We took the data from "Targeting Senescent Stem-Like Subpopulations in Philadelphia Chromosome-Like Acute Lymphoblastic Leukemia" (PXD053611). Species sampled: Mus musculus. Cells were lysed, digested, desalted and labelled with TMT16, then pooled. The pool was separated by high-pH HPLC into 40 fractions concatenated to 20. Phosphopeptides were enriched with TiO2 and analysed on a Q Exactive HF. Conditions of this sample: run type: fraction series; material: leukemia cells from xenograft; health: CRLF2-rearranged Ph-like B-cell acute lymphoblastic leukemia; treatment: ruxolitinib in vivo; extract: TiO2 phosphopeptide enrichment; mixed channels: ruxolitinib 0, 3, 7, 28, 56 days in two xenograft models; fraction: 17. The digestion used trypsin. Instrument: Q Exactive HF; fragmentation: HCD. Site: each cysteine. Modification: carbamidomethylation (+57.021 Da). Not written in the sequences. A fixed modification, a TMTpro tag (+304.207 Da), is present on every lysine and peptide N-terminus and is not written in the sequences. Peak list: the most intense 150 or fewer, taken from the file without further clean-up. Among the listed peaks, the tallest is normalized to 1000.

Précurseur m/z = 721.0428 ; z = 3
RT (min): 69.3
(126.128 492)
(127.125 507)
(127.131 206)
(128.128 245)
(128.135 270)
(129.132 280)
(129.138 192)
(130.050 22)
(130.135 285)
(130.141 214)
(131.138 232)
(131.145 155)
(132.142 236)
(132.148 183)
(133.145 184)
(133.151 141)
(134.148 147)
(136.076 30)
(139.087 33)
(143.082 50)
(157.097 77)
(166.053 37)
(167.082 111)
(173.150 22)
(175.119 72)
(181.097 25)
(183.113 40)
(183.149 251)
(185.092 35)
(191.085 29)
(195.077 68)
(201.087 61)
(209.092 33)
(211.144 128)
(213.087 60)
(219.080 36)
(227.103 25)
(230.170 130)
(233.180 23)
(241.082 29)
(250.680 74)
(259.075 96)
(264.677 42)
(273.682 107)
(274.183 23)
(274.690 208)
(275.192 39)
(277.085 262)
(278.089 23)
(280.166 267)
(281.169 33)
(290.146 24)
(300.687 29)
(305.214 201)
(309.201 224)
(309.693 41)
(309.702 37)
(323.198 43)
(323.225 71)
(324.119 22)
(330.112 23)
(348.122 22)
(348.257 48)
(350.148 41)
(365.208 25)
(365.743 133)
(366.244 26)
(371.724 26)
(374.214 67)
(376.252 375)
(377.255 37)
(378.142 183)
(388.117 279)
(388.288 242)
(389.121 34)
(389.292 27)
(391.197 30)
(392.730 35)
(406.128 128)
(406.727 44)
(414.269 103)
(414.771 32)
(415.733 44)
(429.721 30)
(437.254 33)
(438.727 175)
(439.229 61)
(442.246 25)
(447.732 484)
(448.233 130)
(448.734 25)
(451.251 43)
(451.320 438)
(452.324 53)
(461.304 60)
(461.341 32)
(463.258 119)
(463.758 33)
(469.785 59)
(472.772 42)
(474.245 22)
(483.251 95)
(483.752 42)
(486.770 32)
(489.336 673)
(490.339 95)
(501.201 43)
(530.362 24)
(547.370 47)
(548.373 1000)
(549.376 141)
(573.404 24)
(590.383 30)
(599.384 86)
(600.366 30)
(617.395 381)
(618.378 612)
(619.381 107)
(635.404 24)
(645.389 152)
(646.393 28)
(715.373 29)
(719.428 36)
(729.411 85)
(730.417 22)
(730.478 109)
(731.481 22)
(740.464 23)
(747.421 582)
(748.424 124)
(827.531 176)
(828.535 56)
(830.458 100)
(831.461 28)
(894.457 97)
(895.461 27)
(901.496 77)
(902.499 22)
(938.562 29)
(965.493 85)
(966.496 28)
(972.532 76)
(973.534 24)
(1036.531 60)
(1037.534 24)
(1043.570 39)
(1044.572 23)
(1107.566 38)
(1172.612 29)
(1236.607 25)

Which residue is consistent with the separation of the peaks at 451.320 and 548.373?
They sit 97.053 apart, and that matches proline (P) (residue mass 97.053).

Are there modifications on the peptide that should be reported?
Yes, this peptide has oxidation on M5 and phosphorylation on S12.

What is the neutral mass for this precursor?
That works out to 2160.107 Da: (m/z − 1.00728) × 3.

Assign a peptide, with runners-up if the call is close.
ALEEM[+15.9949]AAAEPLS[+79.9663]PK
Assignment confidence: 99%

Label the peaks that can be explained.
451.32,y(1)
548.37,y(2)
274.69,y(2)++
715.37,y(3)
463.26,y(5)++
376.25,b(1)
489.34,b(2)
618.38,b(3)
747.42,b(4)
894.46,b(5)
965.49,b(6)
1036.53,b(7)
1107.57,b(8)
1236.61,b(9)
530.36,y(2)-H2O
617.40,y(3)-H3PO4
309.20,y(3)-H3PO4++
730.48,y(4)-H3PO4
365.74,y(4)-H3PO4++
827.53,y(5)-H3PO4
414.27,y(5)-H3PO4++
600.37,b(3)-H2O
729.41,b(4)-H2O
830.46,b(5)-CH4SO
901.50,b(6)-CH4SO
972.53,b(7)-CH4SO
1043.57,b(8)-CH4SO
1172.61,b(9)-CH4SO
348.26,a(1)
461.34,a(2)
590.38,a(3)
719.43,a(4)
143.08,AA internal
183.15,PL-CO internal
191.09,M[+15.9949]A-CO internal
201.09,AE internal
209.09,EP-H2O internal
211.14,PL internal
219.08,M[+15.9949]A internal
227.10,EP internal
259.08,EM[+15.9949]-H2O internal
277.09,EM[+15.9949] internal
330.11,EM[+15.9949]A-H2O internal
348.12,EM[+15.9949]A internal
378.14,PLS[+79.9663] internal
388.12,EEM[+15.9949]-H2O internal
406.13,EEM[+15.9949] internal
305.21,cleaved tag
126.13,reporter ion
127.13,reporter ion
127.13,reporter ion
128.13,reporter ion
128.14,reporter ion
129.13,reporter ion
129.14,reporter ion
130.14,reporter ion
130.14,reporter ion
131.14,reporter ion
131.15,reporter ion
132.14,reporter ion
132.15,reporter ion
133.15,reporter ion
133.15,reporter ion
134.15,reporter ion
275.19,y(2)++ 13C
278.09,EM[+15.9949] internal 13C
309.70,y(3)-H3PO4++ 13C
366.24,y(4)-H3PO4++ 13C
377.26,b(1) 13C
389.12,EEM[+15.9949]-H2O internal 13C
414.77,y(5)-H3PO4++ 13C
452.32,y(1) 13C
463.76,y(5)++ 13C
490.34,b(2) 13C
549.38,y(2) 13C
619.38,b(3) 13C
730.42,b(4)-H2O 13C
731.48,y(4)-H3PO4 13C
748.42,b(4) 13C
828.54,y(5)-H3PO4 13C
831.46,b(5)-CH4SO 13C
895.46,b(5) 13C
902.50,b(6)-CH4SO 13C
966.50,b(6) 13C
973.53,b(7)-CH4SO 13C
1037.53,b(7) 13C
1044.57,b(8)-CH4SO 13C

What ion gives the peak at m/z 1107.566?
m/z 1107.566 is b(8): the first 8 residues (ALEEMAAA), charge 1+.

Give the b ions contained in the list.
b1, b2, b3, b4, b5, b6, b7, b8 and b9.

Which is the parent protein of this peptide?
Hemogen (Hemgn, Q9ERZ0), residues 202 to 215.